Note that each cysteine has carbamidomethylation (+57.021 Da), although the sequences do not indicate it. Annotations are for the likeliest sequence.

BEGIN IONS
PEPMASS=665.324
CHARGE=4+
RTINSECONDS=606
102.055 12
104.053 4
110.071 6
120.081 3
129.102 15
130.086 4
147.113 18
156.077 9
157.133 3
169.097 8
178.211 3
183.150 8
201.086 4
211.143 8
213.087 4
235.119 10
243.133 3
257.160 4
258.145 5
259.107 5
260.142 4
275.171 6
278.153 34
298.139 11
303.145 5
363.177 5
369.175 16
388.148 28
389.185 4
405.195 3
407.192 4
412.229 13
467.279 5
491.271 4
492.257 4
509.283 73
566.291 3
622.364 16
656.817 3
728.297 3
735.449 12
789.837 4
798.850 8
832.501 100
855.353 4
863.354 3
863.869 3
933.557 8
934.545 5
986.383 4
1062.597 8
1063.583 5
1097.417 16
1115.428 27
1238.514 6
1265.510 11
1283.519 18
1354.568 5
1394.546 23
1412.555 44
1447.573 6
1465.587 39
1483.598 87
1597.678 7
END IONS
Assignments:
147.113: y(1) +K
275.171: y(2) +Q
412.229: y(3) +H
509.283: y(4) +P
622.364: y(5) +L
735.449: y(6) +L
832.501: y(7) +P
933.557: y(8) +T
467.279: y(8)++
1062.597: y(9) +E
855.353: b(7)
986.383: b(8) +M
1115.428: b(9) +E
1283.519: b(11) +PA
1412.555: b(12) +E
1483.598: b(13) +A
798.850: b(14)++ +I
129.102: y(1)-H2O
130.086: y(1)-NH3
257.160: y(2)-H2O
258.145: y(2)-NH3
491.271: y(4)-H2O
492.257: y(4)-NH3
1097.417: b(9)-H2O
1265.510: b(11)-H2O
1394.546: b(12)-H2O
1465.587: b(13)-H2O
789.837: b(14)-H2O++
102.055: a(1)
169.097: internal PA
183.150: internal PL-CO
201.086: internal AE
211.143: internal PL
235.119: internal PH
243.133: internal IE
298.139: internal EPA
363.177: internal PHQ
369.175: internal PAEA
104.053: Imm-M
110.071: Imm-H
ID: EDDKTHEMEPAEAIETPLLPHQK
Confidence: very high, 99%
Share of listed intensity explained: 81% | Bonds covered: 15 of 22 | Order not fixed by the main ion series: E1-E7, P10-A11

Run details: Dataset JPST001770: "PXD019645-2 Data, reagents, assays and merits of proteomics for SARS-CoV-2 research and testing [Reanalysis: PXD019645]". Enzymatic digestion was performed using trypsin. Acquisition instrument: Orbitrap Fusion Lumos.